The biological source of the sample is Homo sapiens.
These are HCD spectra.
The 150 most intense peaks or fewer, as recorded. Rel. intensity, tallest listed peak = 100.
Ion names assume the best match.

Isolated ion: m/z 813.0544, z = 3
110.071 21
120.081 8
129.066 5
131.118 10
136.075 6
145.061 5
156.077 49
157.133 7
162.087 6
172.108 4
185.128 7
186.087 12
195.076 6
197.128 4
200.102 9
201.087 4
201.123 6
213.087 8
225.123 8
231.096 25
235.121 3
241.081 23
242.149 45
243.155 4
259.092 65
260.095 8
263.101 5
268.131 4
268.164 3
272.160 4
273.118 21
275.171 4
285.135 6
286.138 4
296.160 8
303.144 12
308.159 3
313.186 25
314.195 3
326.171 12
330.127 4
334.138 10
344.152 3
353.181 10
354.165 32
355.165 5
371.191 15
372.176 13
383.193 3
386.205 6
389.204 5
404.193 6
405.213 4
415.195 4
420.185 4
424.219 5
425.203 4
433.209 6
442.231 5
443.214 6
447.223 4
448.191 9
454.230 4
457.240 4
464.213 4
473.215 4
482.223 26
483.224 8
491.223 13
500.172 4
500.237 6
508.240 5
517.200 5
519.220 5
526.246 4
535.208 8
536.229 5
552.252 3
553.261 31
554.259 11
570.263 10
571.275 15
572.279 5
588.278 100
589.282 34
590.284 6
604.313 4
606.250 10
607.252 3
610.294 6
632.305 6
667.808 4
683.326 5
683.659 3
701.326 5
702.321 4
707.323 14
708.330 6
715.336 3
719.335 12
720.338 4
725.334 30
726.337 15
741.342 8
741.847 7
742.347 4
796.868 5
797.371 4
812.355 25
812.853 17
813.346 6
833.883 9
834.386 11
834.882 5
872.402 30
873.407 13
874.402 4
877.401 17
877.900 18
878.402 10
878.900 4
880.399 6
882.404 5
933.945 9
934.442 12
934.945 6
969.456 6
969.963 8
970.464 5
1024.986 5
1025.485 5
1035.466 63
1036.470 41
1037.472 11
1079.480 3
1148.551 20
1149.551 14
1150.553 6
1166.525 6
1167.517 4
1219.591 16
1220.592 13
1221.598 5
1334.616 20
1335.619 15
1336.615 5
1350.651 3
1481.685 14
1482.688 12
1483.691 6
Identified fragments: 156.077 [y1+ +H], 303.144 [y2+ +F], 404.193 [y3+ +T], 491.223 [y4+ +S], 588.278 [y5+ +P], 725.334 [y6+ +H], 872.402 [y7+ +F], 1035.466 [y8+ +Y], 1148.551 [y9+ +I], 1219.591 [y10+ +A], 610.294 [y10++], 1334.616 [y11+ +D], 667.808 [y11++], 1481.685 [y12+ +F], 741.342 [y12++], 833.883 [y14++ +GQ], 877.401 [y15++ +S], 933.945 [y16++ +L], 969.456 [y17++ +A], 259.092 [b2+ +EE], 372.176 [b3+ +L], 500.237 [b4+ +Q], 571.275 [b5+ +A], 285.135 [y2-H2O+], 473.215 [y4-H2O+], 570.263 [y5-H2O+], 707.323 [y6-H2O+], 796.868 [y13-NH3++], 1024.986 [y18-NH3++], 241.081 [b2-H2O+], 354.165 [b3-H2O+], 482.223 [b4-H2O+], 553.261 [b5-H2O+], 231.096 [a2+], 145.061 [SG internal], 157.133 [AL-CO internal], 172.108 [QA-CO internal], 185.128 [AL internal], 186.087 [GQ internal], 200.102 [QA internal], 201.123 [LS internal], 235.121 [HP internal], 242.149 [LQ internal], 263.101 [FD internal], 268.131 [PST-H2O internal], 272.160 [ALS internal], 273.118 [SGQ internal], 286.138 [PST internal], 313.186 [LQA internal], 334.138 [FDA internal], 353.181 [ELQ-H2O internal], 371.191 [ELQ internal], 386.205 [LSGQ internal], 420.185 [SGQF internal], 424.219 [IYF internal], 433.209 [PSTF internal], 442.231 [ELQA internal], 447.223 [FDAI internal], 110.071 [immonium H], 120.081 [immonium F], 136.075 [immonium Y], 243.155 [LQ internal 13C], 260.095 [b2+ 13C], 355.165 [b3-H2O+ 13C], 483.224 [b4-H2O+ 13C], 572.279 [b5+ 13C], 589.282 [y5+ 13C], 590.284 [y5+ 13C2], 708.330 [y6-H2O+ 13C], 726.337 [y6+ 13C], 741.847 [y12++ 13C], 742.347 [y12++ 13C2], 797.371 [y13-NH3++ 13C], 834.386 [y14++ 13C], 834.882 [y14++ 13C2], 873.407 [y7+ 13C], 874.402 [y7+ 13C2], 877.900 [y15++ 13C], 878.402 [y15++ 13C2], 878.900 [y15++ 13C3], 934.442 [y16++ 13C], 934.945 [y16++ 13C2], 969.963 [y17++ 13C], 970.464 [y17++ 13C2], 1025.485 [y18-NH3++ 13C], 1036.470 [y8+ 13C], 1037.472 [y8+ 13C2], 1149.551 [y9+ 13C], 1150.553 [y9+ 13C2], 1220.592 [y10+ 13C], 1221.598 [y10+ 13C2], 1335.619 [y11+ 13C], 1336.615 [y11+ 13C2], 1482.688 [y12+ 13C], 1483.691 [y12+ 13C2]
Proposed sequence: EELQALSGQFDAIYFHPSTFH
P(correct): 99%
PTMs: none | Elemental formula: C113H157N27O34 | Theoretical neutral mass: 2436.1386 Da | Error: +1.1 ppm | Explained intensity: 80% | Cleavages seen: 18 of 20